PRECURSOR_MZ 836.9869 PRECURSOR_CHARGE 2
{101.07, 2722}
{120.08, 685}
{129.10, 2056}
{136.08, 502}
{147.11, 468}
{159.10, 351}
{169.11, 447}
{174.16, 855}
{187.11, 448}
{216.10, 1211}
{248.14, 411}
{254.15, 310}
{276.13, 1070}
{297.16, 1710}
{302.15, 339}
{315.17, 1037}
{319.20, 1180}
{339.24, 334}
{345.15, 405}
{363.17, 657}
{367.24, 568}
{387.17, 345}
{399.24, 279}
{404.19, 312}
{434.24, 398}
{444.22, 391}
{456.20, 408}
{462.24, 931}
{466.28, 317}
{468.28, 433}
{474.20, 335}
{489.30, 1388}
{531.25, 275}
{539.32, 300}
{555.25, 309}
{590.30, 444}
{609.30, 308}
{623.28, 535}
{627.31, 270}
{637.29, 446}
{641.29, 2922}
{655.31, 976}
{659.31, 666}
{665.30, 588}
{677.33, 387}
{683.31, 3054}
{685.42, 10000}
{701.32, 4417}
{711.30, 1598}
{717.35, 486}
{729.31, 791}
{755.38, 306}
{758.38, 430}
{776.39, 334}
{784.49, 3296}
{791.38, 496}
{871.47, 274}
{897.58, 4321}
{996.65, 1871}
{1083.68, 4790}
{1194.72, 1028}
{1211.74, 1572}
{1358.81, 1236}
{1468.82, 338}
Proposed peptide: VSQFQSVIVPVGITAK (prob. 0.99)
PTMs: none; Chemical formula: C77H129N19O22; Calculated mass: 1671.9560 Da; Error: +2.0 ppm; Bonds covered: 9 of 15; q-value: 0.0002; Measured neutral mass: 1671.959 Da
Labelled peaks: 685.42 -> y7, 1083.68 -> y11, 897.58 -> y9, 784.49 -> y8, 101.07 -> immonium Q, 996.65 -> y10, 297.16 -> b3-H2O, 1211.74 -> y12, 489.30 -> y5, 1358.81 -> y13, 216.10 -> int(SQ), 319.20 -> y3, 276.13 -> int(QF), 315.17 -> b3, 1194.72 -> y12-NH3, 462.24 -> b4, 120.08 -> immonium F, 659.31 -> b6-H2O, 363.17 -> int(SQF), 367.24 -> int(PVGI), 590.30 -> b5, 468.28 -> int(PVGIT), 758.38 -> b7-H2O, 248.14 -> int(QF-CO), 345.15 -> int(SQF-H2O), 434.24 -> a4, 444.22 -> b4-H2O, 677.33 -> b6, 776.39 -> b7, 404.19 -> int(QFQ), 254.15 -> int(PVG), 539.32 -> int(PVGITA), 871.47 -> b8-H2O

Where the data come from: Cleaved with trypsin.